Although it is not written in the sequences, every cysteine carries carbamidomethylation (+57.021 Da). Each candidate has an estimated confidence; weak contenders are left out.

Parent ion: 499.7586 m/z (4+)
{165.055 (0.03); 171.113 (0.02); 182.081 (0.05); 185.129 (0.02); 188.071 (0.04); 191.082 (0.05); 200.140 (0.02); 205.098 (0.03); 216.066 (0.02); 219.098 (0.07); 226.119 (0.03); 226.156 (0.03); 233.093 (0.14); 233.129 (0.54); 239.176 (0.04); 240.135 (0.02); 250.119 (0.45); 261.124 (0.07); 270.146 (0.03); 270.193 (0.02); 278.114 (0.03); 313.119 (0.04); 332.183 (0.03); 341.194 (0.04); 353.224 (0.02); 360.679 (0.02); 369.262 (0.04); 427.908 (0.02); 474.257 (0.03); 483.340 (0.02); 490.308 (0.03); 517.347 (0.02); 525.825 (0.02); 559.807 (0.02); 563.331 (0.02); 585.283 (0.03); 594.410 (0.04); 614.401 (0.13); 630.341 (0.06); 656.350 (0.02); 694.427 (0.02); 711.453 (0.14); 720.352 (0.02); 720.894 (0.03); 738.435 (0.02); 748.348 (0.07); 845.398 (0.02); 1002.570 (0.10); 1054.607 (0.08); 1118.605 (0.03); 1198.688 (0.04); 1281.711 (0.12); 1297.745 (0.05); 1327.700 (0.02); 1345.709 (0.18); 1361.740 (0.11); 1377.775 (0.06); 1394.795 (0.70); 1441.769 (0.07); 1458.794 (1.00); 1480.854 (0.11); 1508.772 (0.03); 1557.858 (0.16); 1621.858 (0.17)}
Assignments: y4 (517.347); y5 (614.401); y6 (711.453); y9 (1118.605); y9^2+ (559.807); y11 (1361.740); y12 (1458.794); y13 (1621.858); b2 (278.114); y2-18 (270.193); y6-17 (694.427); y9-64 (1054.607); y11-64 (1297.745); y12-64 (1394.795); y12-17 (1441.769); y12-18^2+ (720.894); y13-64 (1557.858); a2 (250.119); PSR internal (341.194); PSRPM(+15.99) internal (585.283); PSRPM(+15.99)Y internal (748.348)
Best hit: NYPYPSRPM(+15.99)YPPKTRL, 99%
Modified residues: oxidation on M9 | Calculated mass: 1995.0037 Da | Precursor mass error: +0.8 ppm | Intensity explained: 59% | Bonds covered: 8 of 15 | Protein's organism: Caenorhabditis elegans | Precursor neutral mass: 1995.005 Da | Specificity: one end was not made by the enzyme

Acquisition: This one is from Caenorhabditis elegans. Conditions of this sample: strain: syp-4::ha(ie29); gfp::cosa-1(meIs8); genotype: HA-tagged SYP-4, GFP-tagged COSA-1; material: meiotic nuclei from germline; time: young adult (48 hours after L1); medium: peptone-enriched nematode growth medium with E. coli OP50; treatment: bait: anti-HA antibody (SYP-4::HA); extract: anti-HA immunoprecipitation, in-gel digestion. Proteolysis: chymotrypsin.